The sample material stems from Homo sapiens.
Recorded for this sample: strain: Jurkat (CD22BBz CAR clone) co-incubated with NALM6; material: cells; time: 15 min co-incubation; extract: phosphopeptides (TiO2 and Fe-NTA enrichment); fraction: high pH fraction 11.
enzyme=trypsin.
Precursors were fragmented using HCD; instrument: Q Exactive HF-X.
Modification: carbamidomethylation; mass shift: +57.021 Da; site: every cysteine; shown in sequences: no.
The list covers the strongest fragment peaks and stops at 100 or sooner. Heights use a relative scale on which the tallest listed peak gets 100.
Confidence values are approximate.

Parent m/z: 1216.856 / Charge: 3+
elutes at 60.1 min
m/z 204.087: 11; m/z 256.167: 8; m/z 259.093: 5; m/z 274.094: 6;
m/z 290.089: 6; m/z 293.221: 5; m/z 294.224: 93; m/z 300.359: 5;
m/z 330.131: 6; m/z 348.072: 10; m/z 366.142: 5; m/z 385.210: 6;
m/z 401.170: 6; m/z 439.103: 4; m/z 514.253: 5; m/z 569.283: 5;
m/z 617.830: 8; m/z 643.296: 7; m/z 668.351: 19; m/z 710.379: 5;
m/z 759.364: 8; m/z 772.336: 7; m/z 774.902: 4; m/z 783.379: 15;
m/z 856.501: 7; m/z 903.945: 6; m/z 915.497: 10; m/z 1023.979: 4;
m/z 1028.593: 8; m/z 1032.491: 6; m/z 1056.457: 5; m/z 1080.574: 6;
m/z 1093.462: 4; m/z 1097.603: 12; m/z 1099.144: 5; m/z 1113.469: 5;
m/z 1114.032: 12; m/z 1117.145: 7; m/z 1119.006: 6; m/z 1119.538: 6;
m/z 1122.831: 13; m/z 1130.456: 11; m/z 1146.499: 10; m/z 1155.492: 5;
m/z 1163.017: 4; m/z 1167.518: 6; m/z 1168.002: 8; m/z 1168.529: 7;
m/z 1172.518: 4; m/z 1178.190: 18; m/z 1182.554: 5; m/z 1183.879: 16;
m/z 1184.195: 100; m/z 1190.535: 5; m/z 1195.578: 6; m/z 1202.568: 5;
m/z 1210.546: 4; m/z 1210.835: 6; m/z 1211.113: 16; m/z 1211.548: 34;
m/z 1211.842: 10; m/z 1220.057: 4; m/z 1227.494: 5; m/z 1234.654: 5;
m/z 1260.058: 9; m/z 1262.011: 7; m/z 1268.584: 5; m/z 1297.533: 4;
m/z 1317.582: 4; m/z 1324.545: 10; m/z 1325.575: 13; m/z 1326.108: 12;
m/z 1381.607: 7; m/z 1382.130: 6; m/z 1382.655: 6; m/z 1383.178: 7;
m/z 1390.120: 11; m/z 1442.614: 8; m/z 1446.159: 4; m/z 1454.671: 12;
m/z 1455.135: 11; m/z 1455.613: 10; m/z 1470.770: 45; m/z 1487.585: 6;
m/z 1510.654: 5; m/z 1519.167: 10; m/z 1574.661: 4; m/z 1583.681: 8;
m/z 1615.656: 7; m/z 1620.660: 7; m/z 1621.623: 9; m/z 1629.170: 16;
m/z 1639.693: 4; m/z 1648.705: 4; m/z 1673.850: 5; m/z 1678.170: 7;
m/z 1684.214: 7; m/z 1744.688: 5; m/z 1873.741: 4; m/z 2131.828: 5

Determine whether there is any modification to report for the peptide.
Yes. What should be reported: phosphorylation on S23, a SILAC label on K25 and a heavy SILAC label on R31.

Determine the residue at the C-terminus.
Arginine, written R.

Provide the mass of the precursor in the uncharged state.
The expression (m/z − 1.00728) × 3 evaluates to 3647.546 Da.

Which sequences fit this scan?
IAAEEEEENDGHYQEEEEGGAHS[Phospho]LK[Label:2H(4)]DVCDLR[Label:13C(6)] (confidence 99%)

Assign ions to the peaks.
294.224: y2 +LR[Label:13C(6)] | 569.283: y4 +CD | 668.351: y5 +V | 783.379: y6 +D | 915.497: y7 +K[Label:2H(4)] | 1028.593: y8 +L | 1195.578: y9 +S[Phospho] | 759.364: y13++ | 1163.017: y19++ | 1260.058: y21++ +GH | 1317.582: y22++ +D | 256.167: b3 +IAA | 385.210: b4 +E | 514.253: b5 +E | 643.296: b6 +E | 772.336: b7 +E | 1130.456: b10 +END | 1324.545: b12 +GH | 1487.585: b13 +Y | 1615.656: b14 +Q | 1744.688: b15 +E | 1873.741: b16 +E | 2131.828: b18 +EE | 1227.494: b22++ | 1620.660: b28++ | 1678.170: b29++ +D | 1097.603: y9-H3PO4 | 1234.654: y10-H3PO4 | 617.830: y10-H3PO4++ | 710.379: y13-H3PO4++ | 774.902: y14-H3PO4++ | 903.945: y16-H3PO4++ | 1032.491: y18-H3PO4++ | 1114.032: y19-H3PO4++ | 1182.554: y20-H3PO4++ | 1268.584: y22-H3PO4++ | 1390.120: y24-H3PO4++ | 1519.167: y26-H3PO4++ | 1583.681: y27-H3PO4++ | 1262.011: b23-H3PO4++ | 1629.170: b29-H3PO4++ | 1184.195: parent-H3PO4+++ | 1210.835: parent-H2O+++ | 259.093: int(EE) | 330.131: int(AEE) | 401.170: int(AAEE)

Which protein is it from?
Autophagy-related protein 2 homolog B (ATG2B, Q96BY7), residues 864 to 894.